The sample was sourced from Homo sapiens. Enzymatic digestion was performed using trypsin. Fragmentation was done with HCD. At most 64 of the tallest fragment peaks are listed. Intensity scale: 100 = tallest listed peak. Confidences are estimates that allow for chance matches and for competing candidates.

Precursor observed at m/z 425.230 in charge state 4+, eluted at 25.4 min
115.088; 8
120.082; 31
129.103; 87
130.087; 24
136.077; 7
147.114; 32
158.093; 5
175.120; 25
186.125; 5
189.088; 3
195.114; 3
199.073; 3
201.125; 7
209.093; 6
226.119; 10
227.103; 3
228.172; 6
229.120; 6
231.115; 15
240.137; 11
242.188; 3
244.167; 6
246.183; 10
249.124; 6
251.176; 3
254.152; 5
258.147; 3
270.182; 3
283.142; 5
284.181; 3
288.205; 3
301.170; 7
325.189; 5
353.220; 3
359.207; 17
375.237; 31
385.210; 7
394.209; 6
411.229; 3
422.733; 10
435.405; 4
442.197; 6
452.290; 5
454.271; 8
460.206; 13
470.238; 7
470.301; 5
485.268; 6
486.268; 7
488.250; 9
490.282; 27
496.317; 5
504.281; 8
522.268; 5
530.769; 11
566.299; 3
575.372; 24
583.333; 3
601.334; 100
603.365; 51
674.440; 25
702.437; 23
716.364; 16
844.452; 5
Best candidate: IKVEPASEKDPESLR
Estimated confidence: 90%
Mods: none; Calculated monoisotopic mass: 1696.8996 Da; From protein: ETS translocation variant 3 (ETV3, P41162); Organism: Homo sapiens; Observed mass: 1696.891 Da; Residues whose order the peaks leave open: I1-K2, V3-E4, S7-E8
Annotated peaks:
115.088; 8 <?>
120.082; 31 <?>
129.103; 87 <?>
130.087; 24 <?>
136.077; 7 <?>
147.114; 32 <?>
158.093; 5 <y1-NH3>
175.120; 25 <y1>
186.125; 5 <?>
189.088; 3 <?>
195.114; 3 <?>
199.073; 3 <?>
201.125; 7 <?>
209.093; 6 <?>
226.119; 10 <?>
227.103; 3 <?>
228.172; 6 <?>
229.120; 6 <?>
231.115; 15 <?>
240.137; 11 <?>
242.188; 3 <b2>
244.167; 6 <?>
246.183; 10 <?>
249.124; 6 <?>
251.176; 3 <?>
254.152; 5 <?>
258.147; 3 <?>
270.182; 3 <?>
283.142; 5 <?>
284.181; 3 <b5(2+)>
288.205; 3 <y2>
301.170; 7 <y5(2+)>
325.189; 5 <?>
353.220; 3 <?>
359.207; 17 <?>
375.237; 31 <y3>
385.210; 7 <?>
394.209; 6 <?>
411.229; 3 <?>
422.733; 10 <y7(2+)>
435.405; 4 <?>
442.197; 6 <?>
452.290; 5 <b4-H2O>
454.271; 8 <internal-KVEP>
460.206; 13 <internal-SEKD>
470.238; 7 <?>
470.301; 5 <b4>
485.268; 6 <?>
486.268; 7 <y4-H2O>
488.250; 9 <?>
490.282; 27 <?>
496.317; 5 <?>
504.281; 8 <y4>
522.268; 5 <?>
530.769; 11 <y9(2+)>
566.299; 3 <?>
575.372; 24 <?>
583.333; 3 <?>
601.334; 100 <y5>
603.365; 51 <?>
674.440; 25 <?>
702.437; 23 <?>
716.364; 16 <y6>
844.452; 5 <y7>